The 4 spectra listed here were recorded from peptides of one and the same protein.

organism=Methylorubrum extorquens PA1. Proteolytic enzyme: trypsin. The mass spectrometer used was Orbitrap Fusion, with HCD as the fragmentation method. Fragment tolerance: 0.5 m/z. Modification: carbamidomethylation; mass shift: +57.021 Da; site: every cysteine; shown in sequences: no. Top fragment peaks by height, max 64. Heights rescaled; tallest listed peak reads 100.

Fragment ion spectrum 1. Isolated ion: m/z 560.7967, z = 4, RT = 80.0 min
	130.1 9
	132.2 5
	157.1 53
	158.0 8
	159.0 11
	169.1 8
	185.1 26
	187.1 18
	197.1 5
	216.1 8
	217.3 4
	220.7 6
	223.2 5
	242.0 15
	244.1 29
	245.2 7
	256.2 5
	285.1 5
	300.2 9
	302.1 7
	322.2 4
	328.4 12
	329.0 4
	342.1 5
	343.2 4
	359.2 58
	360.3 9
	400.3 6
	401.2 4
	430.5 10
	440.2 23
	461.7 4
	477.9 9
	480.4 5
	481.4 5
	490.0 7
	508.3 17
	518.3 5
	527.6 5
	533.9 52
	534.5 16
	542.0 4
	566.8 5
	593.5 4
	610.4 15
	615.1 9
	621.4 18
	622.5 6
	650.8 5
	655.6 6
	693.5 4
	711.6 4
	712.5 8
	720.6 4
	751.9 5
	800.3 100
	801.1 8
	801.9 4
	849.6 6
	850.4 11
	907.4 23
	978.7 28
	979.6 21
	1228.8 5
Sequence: ALGWDVPAMAHIPLIHGADGAK
Certainty: 99%
Fragment assignments:
130.1: y1-NH3+
157.1: a2+
159.0: Imm-W
185.1: b2+
242.0: b3+
328.4: y7++
477.9: y14+++
518.3: y6+
533.9: y16+++
615.1: y12++
800.3: y16++
849.6: y17++
907.4: y18++
1228.8: y12+

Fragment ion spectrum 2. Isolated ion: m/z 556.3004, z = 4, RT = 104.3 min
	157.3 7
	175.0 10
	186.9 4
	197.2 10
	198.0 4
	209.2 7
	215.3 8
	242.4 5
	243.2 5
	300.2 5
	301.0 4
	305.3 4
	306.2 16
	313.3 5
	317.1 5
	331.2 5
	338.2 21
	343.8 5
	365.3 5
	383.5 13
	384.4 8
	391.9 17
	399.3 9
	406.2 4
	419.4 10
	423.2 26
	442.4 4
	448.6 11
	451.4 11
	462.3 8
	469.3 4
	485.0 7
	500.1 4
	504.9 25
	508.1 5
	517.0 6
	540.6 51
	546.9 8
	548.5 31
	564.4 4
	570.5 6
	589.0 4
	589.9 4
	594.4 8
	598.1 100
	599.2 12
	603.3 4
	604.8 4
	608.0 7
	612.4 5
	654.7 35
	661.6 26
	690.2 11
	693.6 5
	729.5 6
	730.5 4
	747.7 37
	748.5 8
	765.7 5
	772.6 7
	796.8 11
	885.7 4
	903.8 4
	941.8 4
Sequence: GSADSVLVDAIDAILPARGPER
Certainty: 99%
Fragment assignments:
175.0: y1+
331.2: b4+
391.9: y7++
448.6: y8++
504.9: y9++
540.6: y10++
598.1: y11++
654.7: y12++
690.2: y13++
729.5: b8+
747.7: y14++
796.8: y15++

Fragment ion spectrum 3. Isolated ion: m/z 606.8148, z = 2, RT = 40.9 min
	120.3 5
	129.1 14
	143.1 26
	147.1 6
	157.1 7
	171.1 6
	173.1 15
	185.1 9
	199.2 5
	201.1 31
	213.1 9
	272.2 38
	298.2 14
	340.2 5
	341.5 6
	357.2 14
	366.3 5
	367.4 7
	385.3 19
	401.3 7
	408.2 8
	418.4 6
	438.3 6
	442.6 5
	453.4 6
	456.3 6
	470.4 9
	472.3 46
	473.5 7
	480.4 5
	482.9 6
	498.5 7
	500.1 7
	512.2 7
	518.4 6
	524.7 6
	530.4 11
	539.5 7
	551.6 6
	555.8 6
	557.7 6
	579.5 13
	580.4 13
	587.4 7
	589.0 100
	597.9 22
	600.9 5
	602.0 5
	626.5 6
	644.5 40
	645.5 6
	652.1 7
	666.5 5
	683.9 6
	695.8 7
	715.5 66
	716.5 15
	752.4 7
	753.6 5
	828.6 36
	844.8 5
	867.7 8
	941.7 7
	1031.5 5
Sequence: AEALLAGDAPER
Certainty: 99%
Fragment assignments:
157.1: y1-H2O+
173.1: a2+
201.1: b2+
272.2: b3+
357.2: a4+
367.4: b4-H2O+
385.3: b4+
401.3: y3+
470.4: a5+
472.3: y4+
480.4: b5-H2O+
498.5: b5+
587.4: y5+
597.9: parent-H2O++
644.5: y6+
645.5: y6+ isotope
715.5: y7+
716.5: y7+ isotope
828.6: y8+
941.7: y9+

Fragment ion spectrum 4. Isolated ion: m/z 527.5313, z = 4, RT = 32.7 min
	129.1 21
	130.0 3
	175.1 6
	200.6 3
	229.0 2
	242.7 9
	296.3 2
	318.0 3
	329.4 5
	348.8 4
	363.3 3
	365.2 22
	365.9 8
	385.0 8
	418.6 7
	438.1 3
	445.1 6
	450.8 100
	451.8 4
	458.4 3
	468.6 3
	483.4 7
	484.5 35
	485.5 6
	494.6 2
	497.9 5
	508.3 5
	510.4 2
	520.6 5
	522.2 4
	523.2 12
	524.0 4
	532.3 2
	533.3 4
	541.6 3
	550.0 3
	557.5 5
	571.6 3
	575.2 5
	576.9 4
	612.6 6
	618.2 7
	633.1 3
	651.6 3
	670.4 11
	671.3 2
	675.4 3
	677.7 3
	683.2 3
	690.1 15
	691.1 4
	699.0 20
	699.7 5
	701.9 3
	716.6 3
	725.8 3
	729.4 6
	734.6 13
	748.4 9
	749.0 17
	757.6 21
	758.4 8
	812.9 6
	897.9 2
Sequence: WRDRDPSEAPEGVKPVIR
Certainty: 99%
Fragment assignments:
175.1: y1+
242.7: y4++
365.2: b5++
385.0: y7++
458.4: b3+
484.5: y4+
485.5: y4+ isotope
497.9: y9++
523.2: parent-H2O++++
557.5: b9++
612.6: y5+
670.4: b11++
690.1: y13++ or b12-H2O++
699.0: b12++
729.4: b5+
748.4: b13++

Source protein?
Glutamate--tRNA ligase 1 (gltX1, A9W910).

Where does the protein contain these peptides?
WRDRDPSEAPEGVKPVIR (127-144), ALGWDVPAMAHIPLIHGADGAK (219-240), GSADSVLVDAIDAILPARGPER (316-337), AEALLAGDAPER (387-398).

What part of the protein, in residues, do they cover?
74/474 residues (16%).